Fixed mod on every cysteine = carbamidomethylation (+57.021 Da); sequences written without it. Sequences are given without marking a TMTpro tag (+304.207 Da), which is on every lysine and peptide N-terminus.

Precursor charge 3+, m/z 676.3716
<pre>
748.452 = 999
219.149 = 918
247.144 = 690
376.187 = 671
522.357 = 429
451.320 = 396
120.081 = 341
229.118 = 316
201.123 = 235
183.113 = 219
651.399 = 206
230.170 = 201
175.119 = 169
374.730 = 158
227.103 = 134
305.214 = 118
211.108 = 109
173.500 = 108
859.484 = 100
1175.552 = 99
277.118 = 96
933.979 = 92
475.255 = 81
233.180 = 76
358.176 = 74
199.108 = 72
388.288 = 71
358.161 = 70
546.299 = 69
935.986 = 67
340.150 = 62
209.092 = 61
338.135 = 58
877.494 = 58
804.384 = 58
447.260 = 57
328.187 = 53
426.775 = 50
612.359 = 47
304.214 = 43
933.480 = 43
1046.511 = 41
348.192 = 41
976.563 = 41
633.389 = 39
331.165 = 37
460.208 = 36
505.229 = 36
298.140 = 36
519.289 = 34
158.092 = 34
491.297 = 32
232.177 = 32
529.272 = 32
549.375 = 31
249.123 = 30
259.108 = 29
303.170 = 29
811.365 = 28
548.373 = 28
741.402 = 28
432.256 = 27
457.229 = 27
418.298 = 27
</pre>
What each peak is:
- 175.119: y1+
- 432.256: y4+
- 546.299: y5+
- 804.384: y7+
- 1046.511: y9+
- 1175.552: y10+
- 426.775: b2++
- 491.297: b3++
- 612.359: b5++
- 741.402: b7++
- 158.092: y1-NH3+
- 529.272: y5-NH3+
- 305.214: intact tag
Candidates, best first: {"KDELEEENGSLR": "90%"}
Modifications: only the fixed ones
Monoisotopic mass: 2026.0828 Da
Precursor mass error: +5.0 ppm
Explained intensity: 9%
Cleavages seen: 6 of 11
Neutral mass: 2026.093 Da
Order not shown by the fragments: K1-D2, L4-E5, G9-L11

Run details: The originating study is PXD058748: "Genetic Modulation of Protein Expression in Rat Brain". The sample is from Rattus norvegicus. Digested with trypsin. The measurements used Orbitrap Fusion as the mass spectrometer and HCD for fragmentation.